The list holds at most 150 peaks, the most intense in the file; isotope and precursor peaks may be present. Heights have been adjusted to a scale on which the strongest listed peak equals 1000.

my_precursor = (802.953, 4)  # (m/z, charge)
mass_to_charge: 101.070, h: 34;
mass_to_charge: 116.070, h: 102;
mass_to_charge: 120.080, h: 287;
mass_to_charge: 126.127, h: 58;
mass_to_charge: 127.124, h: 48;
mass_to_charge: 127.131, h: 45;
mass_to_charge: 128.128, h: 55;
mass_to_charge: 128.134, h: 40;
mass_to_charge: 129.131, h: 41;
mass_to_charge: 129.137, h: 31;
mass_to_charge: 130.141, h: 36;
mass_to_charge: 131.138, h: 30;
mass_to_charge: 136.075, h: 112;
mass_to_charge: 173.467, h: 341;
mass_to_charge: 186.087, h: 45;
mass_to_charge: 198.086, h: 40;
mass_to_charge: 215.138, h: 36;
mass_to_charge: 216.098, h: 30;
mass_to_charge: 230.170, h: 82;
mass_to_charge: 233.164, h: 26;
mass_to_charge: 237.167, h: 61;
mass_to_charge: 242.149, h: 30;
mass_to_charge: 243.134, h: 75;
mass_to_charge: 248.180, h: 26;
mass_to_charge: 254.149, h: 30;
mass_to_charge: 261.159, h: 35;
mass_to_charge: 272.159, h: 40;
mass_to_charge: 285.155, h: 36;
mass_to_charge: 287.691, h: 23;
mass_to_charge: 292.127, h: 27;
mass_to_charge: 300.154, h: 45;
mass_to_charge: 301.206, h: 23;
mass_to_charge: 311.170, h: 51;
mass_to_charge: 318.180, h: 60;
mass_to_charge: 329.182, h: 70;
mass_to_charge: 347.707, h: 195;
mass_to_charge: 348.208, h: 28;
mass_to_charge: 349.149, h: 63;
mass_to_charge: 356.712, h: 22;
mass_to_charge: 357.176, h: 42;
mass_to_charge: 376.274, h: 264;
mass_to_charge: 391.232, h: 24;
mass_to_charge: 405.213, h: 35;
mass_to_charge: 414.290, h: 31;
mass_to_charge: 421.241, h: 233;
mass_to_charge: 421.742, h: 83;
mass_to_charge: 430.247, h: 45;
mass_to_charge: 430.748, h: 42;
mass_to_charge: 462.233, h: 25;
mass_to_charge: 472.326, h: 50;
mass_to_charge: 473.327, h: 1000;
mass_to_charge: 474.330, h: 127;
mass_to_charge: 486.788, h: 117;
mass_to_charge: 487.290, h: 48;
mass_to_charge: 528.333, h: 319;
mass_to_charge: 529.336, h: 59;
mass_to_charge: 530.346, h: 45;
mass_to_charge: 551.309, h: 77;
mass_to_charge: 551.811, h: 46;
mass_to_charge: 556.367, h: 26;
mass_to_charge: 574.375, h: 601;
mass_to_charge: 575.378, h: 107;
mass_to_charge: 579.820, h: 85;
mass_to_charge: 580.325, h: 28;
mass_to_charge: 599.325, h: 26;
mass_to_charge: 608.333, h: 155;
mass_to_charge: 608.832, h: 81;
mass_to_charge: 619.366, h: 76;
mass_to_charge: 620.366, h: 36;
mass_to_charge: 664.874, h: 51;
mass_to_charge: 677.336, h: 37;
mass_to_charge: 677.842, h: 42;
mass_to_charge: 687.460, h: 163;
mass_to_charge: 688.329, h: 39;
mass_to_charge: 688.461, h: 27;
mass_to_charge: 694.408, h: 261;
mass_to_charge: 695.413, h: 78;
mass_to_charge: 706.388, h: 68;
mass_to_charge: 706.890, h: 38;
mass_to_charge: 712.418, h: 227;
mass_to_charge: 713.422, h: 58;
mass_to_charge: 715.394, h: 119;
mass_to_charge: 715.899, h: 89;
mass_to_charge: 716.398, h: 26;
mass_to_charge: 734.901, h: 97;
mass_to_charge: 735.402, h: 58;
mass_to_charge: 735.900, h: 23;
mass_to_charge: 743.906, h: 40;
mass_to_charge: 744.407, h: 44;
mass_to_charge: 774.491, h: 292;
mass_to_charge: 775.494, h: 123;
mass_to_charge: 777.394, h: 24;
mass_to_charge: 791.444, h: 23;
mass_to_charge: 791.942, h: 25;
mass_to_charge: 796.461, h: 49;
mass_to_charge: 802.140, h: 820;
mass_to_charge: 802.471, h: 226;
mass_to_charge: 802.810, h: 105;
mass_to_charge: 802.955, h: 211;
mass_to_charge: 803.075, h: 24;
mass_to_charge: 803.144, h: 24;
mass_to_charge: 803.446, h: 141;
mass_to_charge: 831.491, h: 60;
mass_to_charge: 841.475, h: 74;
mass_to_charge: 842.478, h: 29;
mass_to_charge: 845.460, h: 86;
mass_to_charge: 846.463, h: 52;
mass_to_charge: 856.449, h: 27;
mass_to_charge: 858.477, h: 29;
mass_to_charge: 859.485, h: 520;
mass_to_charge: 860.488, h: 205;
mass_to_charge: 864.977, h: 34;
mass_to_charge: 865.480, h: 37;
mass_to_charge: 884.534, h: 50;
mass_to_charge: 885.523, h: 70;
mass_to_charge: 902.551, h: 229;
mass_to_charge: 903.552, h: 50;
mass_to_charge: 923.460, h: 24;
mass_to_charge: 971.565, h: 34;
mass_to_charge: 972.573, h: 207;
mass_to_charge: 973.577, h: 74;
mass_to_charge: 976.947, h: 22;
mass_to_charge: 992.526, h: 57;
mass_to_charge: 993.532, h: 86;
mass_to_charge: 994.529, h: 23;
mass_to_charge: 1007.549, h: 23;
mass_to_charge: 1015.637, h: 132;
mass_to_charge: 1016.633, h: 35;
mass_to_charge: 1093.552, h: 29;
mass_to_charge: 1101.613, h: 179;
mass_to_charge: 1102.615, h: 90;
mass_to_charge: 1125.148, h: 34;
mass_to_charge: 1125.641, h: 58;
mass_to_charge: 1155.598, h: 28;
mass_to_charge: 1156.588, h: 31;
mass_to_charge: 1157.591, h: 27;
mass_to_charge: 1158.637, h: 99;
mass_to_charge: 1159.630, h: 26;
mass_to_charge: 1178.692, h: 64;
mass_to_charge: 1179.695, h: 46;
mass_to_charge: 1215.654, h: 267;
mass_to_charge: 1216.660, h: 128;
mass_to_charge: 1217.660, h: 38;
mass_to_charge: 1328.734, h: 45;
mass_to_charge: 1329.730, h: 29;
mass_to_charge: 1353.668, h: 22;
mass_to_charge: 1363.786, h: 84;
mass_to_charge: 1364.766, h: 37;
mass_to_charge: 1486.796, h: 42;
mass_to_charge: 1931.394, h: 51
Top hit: [TMT6plex]-ALNPSFLEGGLTGIFVGQYLQSITPK[TMT6plex]
Assignment confidence: 0.99
Mods: a TMT 6/10/11-plex tag on the N-terminus and a TMT 6/10/11-plex tag on K26
Molecular formula: C144[13C]8H240N32[15N]2O41
Calculated mass: 3207.7949 Da
Matched intensity: 63%
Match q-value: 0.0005
Residues the ladder does not order: P4-S5, T12-G13, I14-V16, G17-Q18
Assignments: 101.07 -> immonium Q, 120.08 -> immonium F, 126.13 -> tag reporter, 127.12 -> tag reporter, 127.13 -> tag reporter, 128.13 -> tag reporter, 128.13 -> tag reporter, 129.13 -> tag reporter, 129.14 -> tag reporter, 130.14 -> tag reporter, 131.14 -> tag reporter, 136.08 -> immonium Y, 186.09 -> int GQ, 198.09 -> int QS-18, 215.14 -> int LT, 216.10 -> int QS, 230.17 -> tag ion, 233.16 -> int FL-28, 237.17 -> y2(2+), 242.15 -> int LQ, 243.13 -> int LE, 254.15 -> int GLT-18, 261.16 -> int FL, 272.16 -> int GLT, 285.16 -> int VGQ, 287.69 -> y3(2+), 292.13 -> int QY, 300.15 -> int LEG, 301.21 -> b1, 311.17 -> int LQS-18, 318.18 -> int GIF, 329.18 -> int LQS, 349.15 -> int GQY, 357.18 -> int LEGG, 376.27 -> y1, 405.21 -> int QYL, 414.29 -> b2, 462.23 -> int GQYL, 473.33 -> y2, 474.33 -> y2 13C, 528.33 -> b3, 529.34 -> b3 13C, 556.37 -> y3-18, 574.38 -> y3, 575.38 -> y3 13C, 687.46 -> y4, 688.46 -> y4 13C, 694.41 -> b5-18, 695.41 -> b5-18 13C, 712.42 -> b5, 713.42 -> b5 13C, 774.49 -> y5, 775.49 -> y5 13C, 796.46 -> y12-18(2+), 802.96 -> precursor(4+), 831.49 -> a6, 841.48 -> b6-18, 842.48 -> b6-18 13C, 859.49 -> b6, 860.49 -> b6 13C, 884.53 -> y6-18, 885.52 -> y6-17, 902.55 -> y6, 903.55 -> y6 13C, 972.57 -> b7, 973.58 -> b7 13C, 1015.64 -> y7, 1016.63 -> y7 13C, 1101.61 -> b8, 1102.62 -> b8 13C, 1158.64 -> b9, 1159.63 -> b9 13C, 1178.69 -> y8, 1179.70 -> y8 13C, 1215.65 -> b10, 1216.66 -> b10 13C, 1217.66 -> b10 13C2, 1328.73 -> b11, 1329.73 -> b11 13C, 1363.79 -> y10, 1486.80 -> b13

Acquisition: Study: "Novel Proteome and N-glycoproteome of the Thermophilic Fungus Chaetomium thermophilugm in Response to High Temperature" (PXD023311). The sample was taken from Thermochaetoides thermophila. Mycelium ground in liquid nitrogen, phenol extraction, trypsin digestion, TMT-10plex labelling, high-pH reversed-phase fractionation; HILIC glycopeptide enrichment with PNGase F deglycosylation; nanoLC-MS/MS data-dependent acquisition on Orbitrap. The proteins had been digested by trypsin. Which instrument and fragmentation? Q Exactive Plus and HCD.